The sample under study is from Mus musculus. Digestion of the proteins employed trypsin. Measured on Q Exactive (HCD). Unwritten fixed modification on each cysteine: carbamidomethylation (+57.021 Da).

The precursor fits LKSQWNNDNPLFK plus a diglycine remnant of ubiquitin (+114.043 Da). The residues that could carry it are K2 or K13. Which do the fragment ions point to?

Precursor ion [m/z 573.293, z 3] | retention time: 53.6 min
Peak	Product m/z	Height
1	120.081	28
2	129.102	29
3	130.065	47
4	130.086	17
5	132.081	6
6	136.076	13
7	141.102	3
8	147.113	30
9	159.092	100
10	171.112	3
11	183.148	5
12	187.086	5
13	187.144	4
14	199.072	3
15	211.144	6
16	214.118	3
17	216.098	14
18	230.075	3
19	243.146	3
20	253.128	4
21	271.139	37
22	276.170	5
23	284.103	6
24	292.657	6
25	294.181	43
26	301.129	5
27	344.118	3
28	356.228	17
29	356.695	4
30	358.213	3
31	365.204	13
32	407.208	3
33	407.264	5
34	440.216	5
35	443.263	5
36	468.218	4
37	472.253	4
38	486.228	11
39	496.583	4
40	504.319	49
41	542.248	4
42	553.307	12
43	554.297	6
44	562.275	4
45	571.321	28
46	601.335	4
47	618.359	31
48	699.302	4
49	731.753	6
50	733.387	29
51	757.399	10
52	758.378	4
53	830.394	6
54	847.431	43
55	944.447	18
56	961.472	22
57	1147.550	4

Site: K2. Peptide: LK(+114.04)SQWNNDNPLFK. ion(s): y1 at 147.113, y2 at 294.181 and y4 at 504.319 | fits: K2 | does not fit: K13.

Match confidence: secure
Explained peaks:
120.08: imm(F)
129.10: y1-H2O
130.09: y1-NH3
147.11: y1
159.09: imm(W)
183.15: int. PL-CO
211.14: int. PL
216.10: int. SQ
230.08: int. ND
276.17: y2-H2O
294.18: y2
301.13: int. WN
344.12: int. NND
356.23: b2
358.21: int. PLF
407.26: y3
440.22: int. DNPL
443.26: b3
472.25: int. NPLF
504.32: y4
542.25: b8-NH3 2+
553.31: b4-H2O
554.30: b4-NH3
571.32: b4
601.34: y5-NH3
618.36: y5
733.39: y6
757.40: b5
847.43: y7
944.45: y8-NH3
961.47: y8
1147.55: y9